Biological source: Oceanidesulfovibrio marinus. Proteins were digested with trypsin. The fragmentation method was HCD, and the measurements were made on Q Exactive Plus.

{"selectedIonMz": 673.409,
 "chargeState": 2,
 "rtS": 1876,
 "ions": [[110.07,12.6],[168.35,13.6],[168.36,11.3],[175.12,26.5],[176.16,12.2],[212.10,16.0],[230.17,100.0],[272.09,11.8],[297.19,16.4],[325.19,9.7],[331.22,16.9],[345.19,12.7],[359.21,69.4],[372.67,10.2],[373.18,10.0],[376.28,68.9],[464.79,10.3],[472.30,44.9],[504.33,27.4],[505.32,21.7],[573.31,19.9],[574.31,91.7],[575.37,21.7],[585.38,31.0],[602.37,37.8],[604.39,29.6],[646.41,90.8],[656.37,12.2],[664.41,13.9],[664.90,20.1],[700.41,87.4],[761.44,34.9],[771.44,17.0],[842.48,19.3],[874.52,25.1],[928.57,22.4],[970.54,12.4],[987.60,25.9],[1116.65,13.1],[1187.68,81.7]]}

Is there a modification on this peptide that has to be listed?
Yes; a TMT 6/10/11-plex tag on the N-terminus and a TMT 6/10/11-plex tag on K8.

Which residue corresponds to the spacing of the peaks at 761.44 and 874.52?
The gap comes to 113.08. The residue that fits is leucine or isoleucine (L/I), residue mass 113.08.

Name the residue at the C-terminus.
The residue is lysine (K).

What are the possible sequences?
[+229.1629]-ELLDAAQK[+229.1629]
How sure: 99%

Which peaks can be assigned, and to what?
376.28 y(1)
504.33 y(2)
575.37 y(3)
646.41 y(4)
761.44 y(5)
874.52 y(6)
987.60 y(7)
359.21 b(1)
472.30 b(2)
585.38 b(3)
700.41 b(4)
771.44 b(5)
842.48 b(6)
970.54 b(7)
331.22 a(1)
664.41 p-18^2
664.90 p-17^2
230.17 cleaved tag

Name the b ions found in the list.
b1, b2, b3, b4, b5, b6 and b7.

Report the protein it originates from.
Methyl-accepting chemotaxis protein (E8L03_11560, A0ABX6NH34), residues 286 to 293 (not unique: other genes encoding it, 1).

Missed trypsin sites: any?
Zero missed sites.